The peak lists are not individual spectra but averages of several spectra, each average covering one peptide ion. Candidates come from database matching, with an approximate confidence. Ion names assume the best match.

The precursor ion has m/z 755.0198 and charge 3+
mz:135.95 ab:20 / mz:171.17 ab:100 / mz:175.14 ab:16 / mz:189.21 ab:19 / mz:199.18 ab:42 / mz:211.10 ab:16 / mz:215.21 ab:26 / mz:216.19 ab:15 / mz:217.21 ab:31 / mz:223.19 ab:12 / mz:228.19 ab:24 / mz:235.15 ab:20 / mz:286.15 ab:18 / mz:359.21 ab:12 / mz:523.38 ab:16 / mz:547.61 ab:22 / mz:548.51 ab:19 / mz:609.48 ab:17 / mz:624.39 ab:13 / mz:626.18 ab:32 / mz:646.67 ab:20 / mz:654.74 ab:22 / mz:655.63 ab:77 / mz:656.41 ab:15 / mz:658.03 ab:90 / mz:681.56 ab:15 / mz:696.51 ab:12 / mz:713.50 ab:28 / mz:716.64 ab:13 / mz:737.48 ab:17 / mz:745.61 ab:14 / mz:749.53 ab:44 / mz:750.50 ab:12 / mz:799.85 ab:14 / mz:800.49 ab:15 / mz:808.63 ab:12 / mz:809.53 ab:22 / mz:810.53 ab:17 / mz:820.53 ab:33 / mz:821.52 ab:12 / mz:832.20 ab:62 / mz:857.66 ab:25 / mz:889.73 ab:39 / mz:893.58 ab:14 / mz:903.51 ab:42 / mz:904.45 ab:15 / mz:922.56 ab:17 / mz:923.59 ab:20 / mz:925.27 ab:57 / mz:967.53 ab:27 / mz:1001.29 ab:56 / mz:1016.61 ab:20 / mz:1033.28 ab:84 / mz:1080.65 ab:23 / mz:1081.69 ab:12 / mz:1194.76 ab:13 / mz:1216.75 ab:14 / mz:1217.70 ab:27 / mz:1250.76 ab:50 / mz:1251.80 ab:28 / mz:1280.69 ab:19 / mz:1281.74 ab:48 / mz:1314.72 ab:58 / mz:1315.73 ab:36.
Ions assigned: 175.14 [y1], 523.38 [y4], 749.53 [y6], 820.53 [y7], 967.53 [y8], 1080.65 [y9], 1217.70 [y10], 609.48 [y10^2], 1314.72 [y11], 658.03 [y11^2], 832.20 [y14^2], 889.73 [y15^2], 925.27 [y16^2], 1033.28 [y18^2], 199.18 [b2], 286.15 [b3], 171.17 [a2], 750.50 [y6 13C], 1081.69 [y9 13C], 1315.73 [y11 13C]
Call: VVSEADGYQPHLM(ox)APEQGYR
Conf.: 0.99
Not ruled out: n/a
Modifications: oxidation on M13
Elemental formula: C98H147N27O33S
Calculated mass: 2262.0375 Da
Share of listed intensity explained: 45%
Bond coverage: 13 of 19

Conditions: Origin (species): Zea mays. The fragmentation method was HCD. The fragment scans are low resolution (about ±0.5 m/z).